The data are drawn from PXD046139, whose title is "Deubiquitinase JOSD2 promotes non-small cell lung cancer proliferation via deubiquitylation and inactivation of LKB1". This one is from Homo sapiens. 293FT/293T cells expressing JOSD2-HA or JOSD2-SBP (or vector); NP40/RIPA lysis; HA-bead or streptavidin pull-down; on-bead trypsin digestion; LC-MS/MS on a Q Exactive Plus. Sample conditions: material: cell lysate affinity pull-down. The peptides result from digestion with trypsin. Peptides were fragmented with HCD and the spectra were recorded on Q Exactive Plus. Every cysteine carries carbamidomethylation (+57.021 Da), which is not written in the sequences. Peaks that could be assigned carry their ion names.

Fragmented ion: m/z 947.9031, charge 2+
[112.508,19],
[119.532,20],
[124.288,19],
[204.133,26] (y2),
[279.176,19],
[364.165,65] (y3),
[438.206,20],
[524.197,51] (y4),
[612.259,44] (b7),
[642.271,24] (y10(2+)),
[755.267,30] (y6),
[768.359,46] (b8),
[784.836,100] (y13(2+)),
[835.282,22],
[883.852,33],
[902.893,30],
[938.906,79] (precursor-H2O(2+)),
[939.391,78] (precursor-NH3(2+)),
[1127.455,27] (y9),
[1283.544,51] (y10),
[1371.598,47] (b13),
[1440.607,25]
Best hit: PGGDAVDRPFQCACCGK, probability 90%
Chemical formula: C76H119N25O26S3
Share of listed intensity explained: 76%
Bond coverage: 7 of 16
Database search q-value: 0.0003
Organism: Homo sapiens
Neutral mass: 1893.792 Da
Order taken from the database: P1-D4, A5-D7, P9-Q11, C12-A13, G16-K17